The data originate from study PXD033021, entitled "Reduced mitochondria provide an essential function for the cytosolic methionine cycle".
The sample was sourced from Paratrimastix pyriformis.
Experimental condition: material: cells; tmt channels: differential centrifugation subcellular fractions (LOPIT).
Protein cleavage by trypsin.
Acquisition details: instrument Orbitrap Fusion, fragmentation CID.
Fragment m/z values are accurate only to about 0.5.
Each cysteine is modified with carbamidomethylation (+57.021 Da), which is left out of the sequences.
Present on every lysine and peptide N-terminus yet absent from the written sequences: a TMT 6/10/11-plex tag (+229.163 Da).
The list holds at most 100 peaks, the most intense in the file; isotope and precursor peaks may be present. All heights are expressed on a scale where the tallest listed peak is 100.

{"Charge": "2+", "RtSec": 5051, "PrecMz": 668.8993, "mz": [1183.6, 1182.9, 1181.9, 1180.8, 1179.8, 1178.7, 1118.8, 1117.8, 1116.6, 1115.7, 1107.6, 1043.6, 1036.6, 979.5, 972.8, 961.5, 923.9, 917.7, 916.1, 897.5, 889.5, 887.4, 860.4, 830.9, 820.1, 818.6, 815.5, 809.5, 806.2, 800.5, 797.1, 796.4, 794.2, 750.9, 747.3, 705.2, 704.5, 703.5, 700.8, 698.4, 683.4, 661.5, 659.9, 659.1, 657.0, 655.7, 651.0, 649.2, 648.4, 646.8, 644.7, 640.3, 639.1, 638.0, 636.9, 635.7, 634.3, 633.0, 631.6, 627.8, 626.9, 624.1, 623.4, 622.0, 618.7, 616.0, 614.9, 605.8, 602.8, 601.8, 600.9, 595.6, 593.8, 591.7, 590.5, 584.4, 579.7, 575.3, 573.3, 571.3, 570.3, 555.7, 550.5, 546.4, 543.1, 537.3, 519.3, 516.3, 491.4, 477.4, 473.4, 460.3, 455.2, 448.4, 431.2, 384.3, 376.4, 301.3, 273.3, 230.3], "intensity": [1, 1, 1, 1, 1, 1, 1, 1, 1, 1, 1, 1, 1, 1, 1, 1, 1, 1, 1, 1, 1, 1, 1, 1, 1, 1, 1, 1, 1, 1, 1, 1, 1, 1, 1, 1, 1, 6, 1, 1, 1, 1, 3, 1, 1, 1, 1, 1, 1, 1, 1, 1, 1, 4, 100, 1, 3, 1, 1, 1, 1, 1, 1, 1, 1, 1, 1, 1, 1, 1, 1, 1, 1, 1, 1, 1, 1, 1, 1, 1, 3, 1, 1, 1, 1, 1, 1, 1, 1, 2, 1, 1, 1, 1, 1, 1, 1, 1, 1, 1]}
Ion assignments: b4 = 634.3 | precursor-H2O++ = 659.9 | y4 = 703.5 | y4 M+1 = 704.5
Interpretation: AM(+15.99)ADLLTK
Assignment confidence: 90%
Elemental formula: C53[13C]8H107N11[15N]2O17S; Theoretical neutral mass: 1335.7838 Da; Intensity explained: 7%; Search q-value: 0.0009; Observed mass: 1335.784 Da